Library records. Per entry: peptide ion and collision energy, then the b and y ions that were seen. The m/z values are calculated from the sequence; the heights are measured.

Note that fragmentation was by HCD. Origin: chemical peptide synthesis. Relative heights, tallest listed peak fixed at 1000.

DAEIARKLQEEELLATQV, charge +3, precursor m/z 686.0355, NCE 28
-----
- 763.396  1000 "b13 2+"
- 819.938  780 "b14 2+"
- 855.457  570 "b15 2+"
- 706.854  250 "b12 2+"
- 246.145  220 "y2"
- 118.086  180 "y1"
- 316.114  160 "b3"
- 905.981  160 "b16 2+"
- 347.193  150 "y3"
- 970.010  90 "b17 2+"
- 429.198  70 "b4"
- 656.336  70 "b6"
- 1025.574  70 "b9"
- 187.071  60 "b2"
- 513.291  40 "b9 2+"
- 784.431  40 "b7"
- 814.454  40 "y14 2+"
- 577.812  30 "b10 2+"
- 1154.616  30 "b10"
-----

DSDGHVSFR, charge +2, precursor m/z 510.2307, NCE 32
-----
- 409.219  1000 "y3"
- 508.288  750 "y4"
- 452.717  520 "y8 2+"
- 351.688  410 "y6 2+"
- 702.368  380 "y6"
- 512.174  370 "b5"
- 817.395  340 "y7"
- 323.177  310 "y5 2+"
- 175.119  300 "y1"
- 645.347  270 "y5"
- 322.187  170 "y2"
- 611.242  160 "b6"
- 203.066  140 "b2"
- 698.274  50 "b7"
- 318.093  30 "b3"
- 845.342  30 "b8"
- 904.427  30 "y8"
- 375.115  20 "b4"
-----

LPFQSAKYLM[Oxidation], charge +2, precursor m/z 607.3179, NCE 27
-----
- 550.776  1000 "y9 2+"
- 166.053  350 "y1"
- 728.365  320 "y6"
- 1003.492  320 "y8"
- 856.423  170 "y7"
- 1048.583  170 "b9"
- 211.144  160 "b2"
- 935.499  150 "b8"
- 279.137  90 "y2"
- 641.333  90 "y5"
- 358.213  70 "b3"
- 486.271  70 "b4"
- 502.250  70 "y8 2+"
- 1100.544  70 "y9"
- 524.795  60 "b9 2+"
- 772.435  60 "b7"
- 468.253  50 "b8 2+"
- 570.296  50 "y4"
- 442.201  40 "y3"
- 573.303  30 "b5"
- 428.715  20 "y7 2+"
- 644.340  20 "b6"
-----

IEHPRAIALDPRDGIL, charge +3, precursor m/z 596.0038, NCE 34
-----
- 670.388  1000 "y6"
- 703.909  140 "y13 2+"
- 380.193  90 "b3"
- 132.102  80 "y1"
- 772.439  80 "y14 2+"
- 243.134  50 "b2"
- 444.756  50 "b8 2+"
- 836.960  50 "y15 2+"
- 1116.616  50 "b10"
- 409.238  30 "b7 2+"
- 558.812  30 "b10 2+"
- 888.505  30 "b8"
- 352.696  20 "b6 2+"
- 771.413  20 "b14 2+"
- 335.698  10 "y6 2+"
- 785.415  10 "y7"
- 817.468  10 "b7"
- 827.955  10 "b15 2+"
- 969.536  10 "y9"
-----

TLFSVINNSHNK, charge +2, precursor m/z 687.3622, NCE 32
-----
- 215.139  1000 "b2"
- 826.417  780 "y7"
- 1012.517  600 "y9"
- 713.333  540 "y6"
- 1159.585  540 "y10"
- 580.296  350 "y10 2+"
- 925.485  250 "y8"
- 261.156  190 "y2"
- 398.215  160 "y3"
- 362.207  150 "b3"
- 485.247  140 "y4"
- 599.290  140 "y5"
- 506.762  120 "y9 2+"
- 147.113  100 "y1"
- 463.246  100 "y8 2+"
- 449.239  90 "b4"
- 413.712  60 "y7 2+"
- 636.838  30 "y11 2+"
- 548.308  20 "b5"
-----

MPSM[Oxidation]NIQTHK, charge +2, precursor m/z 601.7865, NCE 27
-----
- 536.266  1000 "y9 2+"
- 974.472  280 "y8"
- 487.740  270 "y8 2+"
- 1071.525  140 "y9"
- 147.113  100 "y1"
- 284.172  90 "y2"
- 740.405  90 "y6"
- 385.219  70 "y3"
- 513.278  70 "y4"
- 229.101  60 "b2"
- 1056.460  50 "b9"
- 528.734  40 "b9 2+"
- 626.362  40 "y5"
- 887.440  40 "y7"
- 316.133  20 "b3"
- 463.168  20 "b4"
- 818.354  20 "b7"
- 919.401  20 "b8"
- 690.295  10 "b6"
-----

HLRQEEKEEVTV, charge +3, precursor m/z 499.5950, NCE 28
-----
- 639.826  1000 "b10 2+"
- 590.291  650 "b9 2+"
- 219.134  570 "y2"
- 690.349  520 "b11 2+"
- 118.086  230 "y1"
- 525.770  160 "b8 2+"
- 461.249  140 "b7 2+"
- 576.288  140 "y5"
- 110.071  120 "immonium H"
- 680.359  100 "y11 2+"
- 251.150  80 "b2"
- 793.395  70 "b6"
- 623.817  60 "y10 2+"
- 397.201  40 "b6 2+"
- 664.353  40 "b5"
- 332.680  30 "b5 2+"
- 407.251  20 "b3"
- 921.490  20 "b7"
- 535.310  10 "b4"
-----

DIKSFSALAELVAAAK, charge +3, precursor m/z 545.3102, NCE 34
-----
- 459.293  1000 "y5"
- 572.377  860 "y6"
- 749.383  810 "b7"
- 360.224  800 "y4"
- 772.456  740 "y8"
- 701.419  710 "y7"
- 289.187  410 "y3"
- 218.150  360 "y2"
- 147.113  300 "y1"
- 862.467  230 "b8"
- 703.406  210 "y14 2+"
- 229.118  200 "b2"
- 1062.547  150 "b10"
- 431.737  130 "b8 2+"
- 467.256  130 "b9 2+"
- 678.346  120 "b6"
- 933.504  90 "b9"
- 230.150  60 "y5 2+"
- 286.692  60 "y6 2+"
- 885.540  60 "y9"
- 444.245  50 "b4"
- 357.213  40 "b3"
- 386.732  40 "y8 2+"
- 531.777  40 "b10 2+"
- 591.314  40 "b5"
- 351.213  20 "y7 2+"
- 443.274  20 "y9 2+"
- 588.319  20 "b11 2+"
- 296.160  10 "b5 2+"
-----

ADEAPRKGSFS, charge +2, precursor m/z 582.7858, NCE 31
-----
- 778.421  1000 "y7"
- 316.114  510 "b3"
- 489.754  500 "y9 2+"
- 187.071  400 "b2"
- 425.233  380 "y8 2+"
- 849.458  340 "y8"
- 547.267  270 "y10 2+"
- 978.500  180 "y9"
- 389.714  150 "y7 2+"
- 387.151  120 "b4"
- 253.118  70 "y2"
- 530.265  70 "b10 2+"
- 912.453  70 "b9"
- 1093.527  60 "y10"
- 681.368  50 "y6"
- 825.421  50 "b8"
- 106.050  30 "y1"
-----

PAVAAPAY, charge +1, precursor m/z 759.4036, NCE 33
-----
- 339.203  1000 "b4"
- 169.097  970 "b2"
- 350.171  810 "y3"
- 268.166  720 "b3"
- 410.240  550 "b5"
- 421.208  200 "y4"
- 253.118  90 "y2"
- 507.293  80 "b6"
- 578.330  40 "b7"
- 182.081  20 "y1"
-----